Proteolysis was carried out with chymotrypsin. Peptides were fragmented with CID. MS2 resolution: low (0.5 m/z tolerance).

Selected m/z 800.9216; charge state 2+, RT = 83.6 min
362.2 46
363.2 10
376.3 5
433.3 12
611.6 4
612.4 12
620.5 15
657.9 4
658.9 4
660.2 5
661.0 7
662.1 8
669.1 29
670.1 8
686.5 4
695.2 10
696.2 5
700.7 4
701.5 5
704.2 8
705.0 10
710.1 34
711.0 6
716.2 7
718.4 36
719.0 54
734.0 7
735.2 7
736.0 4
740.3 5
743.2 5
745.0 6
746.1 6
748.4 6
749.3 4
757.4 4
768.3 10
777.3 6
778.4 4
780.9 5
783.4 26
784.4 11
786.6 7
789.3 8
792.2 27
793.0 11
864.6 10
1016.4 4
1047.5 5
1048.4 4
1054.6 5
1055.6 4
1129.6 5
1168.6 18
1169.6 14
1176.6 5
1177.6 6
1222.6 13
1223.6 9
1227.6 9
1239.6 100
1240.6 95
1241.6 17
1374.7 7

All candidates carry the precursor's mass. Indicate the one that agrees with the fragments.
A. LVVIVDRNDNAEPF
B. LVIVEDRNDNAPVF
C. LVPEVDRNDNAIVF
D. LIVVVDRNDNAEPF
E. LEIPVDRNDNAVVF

LVIVEDRNDNAPVF, option B. Matched b and y ions by option: 4 for A, 12 for B, 6 for C, 4 for D and 3 for E.

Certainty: 0.99
Marked peaks: y3 362.2; y3 isotope 363.2; y4 433.3; b11^2+ 620.5; b12^2+ 669.1; y12^2+ 695.2; b13^2+ 718.4; prec-H2O^2+ 792.2; y9 1047.5; y9 isotope 1048.4; b9 1054.6; b10 1168.6; b10 isotope 1169.6; y10 1176.6; b11-NH3 1222.6; b11-NH3 isotope 1223.6; b11 1239.6; b11 isotope 1240.6